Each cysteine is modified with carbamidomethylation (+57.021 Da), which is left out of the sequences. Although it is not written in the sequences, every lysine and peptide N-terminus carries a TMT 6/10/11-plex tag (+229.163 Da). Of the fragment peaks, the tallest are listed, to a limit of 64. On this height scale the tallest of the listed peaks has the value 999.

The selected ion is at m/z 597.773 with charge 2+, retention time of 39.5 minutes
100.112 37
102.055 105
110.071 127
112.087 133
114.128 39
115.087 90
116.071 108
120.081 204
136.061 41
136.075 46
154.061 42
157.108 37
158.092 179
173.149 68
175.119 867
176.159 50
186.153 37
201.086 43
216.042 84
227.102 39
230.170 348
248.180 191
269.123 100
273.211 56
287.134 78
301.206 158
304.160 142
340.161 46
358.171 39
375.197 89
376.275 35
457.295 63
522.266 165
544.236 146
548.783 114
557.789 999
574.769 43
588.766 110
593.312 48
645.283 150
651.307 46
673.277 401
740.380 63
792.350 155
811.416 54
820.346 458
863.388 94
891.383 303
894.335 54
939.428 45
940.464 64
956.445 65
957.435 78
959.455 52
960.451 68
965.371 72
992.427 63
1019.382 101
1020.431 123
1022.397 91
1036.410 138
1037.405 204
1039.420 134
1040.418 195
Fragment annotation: 175.119 (y1), 820.346 (b4), 673.277 (b3), 230.170 (cleaved tag), 891.383 (b5), 120.081 (F immonium), 158.092 (y1-NH3), 522.266 (y4), 301.206 (b1), 792.350 (a4), 645.283 (a3), 544.236 (b2), 304.160 (y2), 112.087 (R-NH3 immonium), 1020.431 (b6), 548.783 (precursor-H3PO4(2+)), 588.766 (precursor-H2O(2+)), 102.055 (E immonium), 863.388 (a5), 375.197 (y3), 216.042 (Y(ph) immonium), 287.134 (y2-NH3), 992.427 (a6), 273.211 (a1), 894.335 (y6), 651.307 (y5), 136.075 (Y immonium), 201.086 (int(AE)), 358.171 (y3-NH3), 157.108 (y1-H2O)
Leading candidate: AY[Phospho]EFAER, probability 99%
Modifications: phosphorylation on Y2; Intensity explained: 58%; Bonds covered: 6 of 6

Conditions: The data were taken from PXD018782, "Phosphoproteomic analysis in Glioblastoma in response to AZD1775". Species of origin: Homo sapiens. Sample conditions: strain: patient-derived xenograft line GBM12; material: glioblastoma xenograft tumour tissue; health: glioblastoma; method: TMT10plex labelling. Protease for the digest: trypsin. Fragmentation was done with HCD.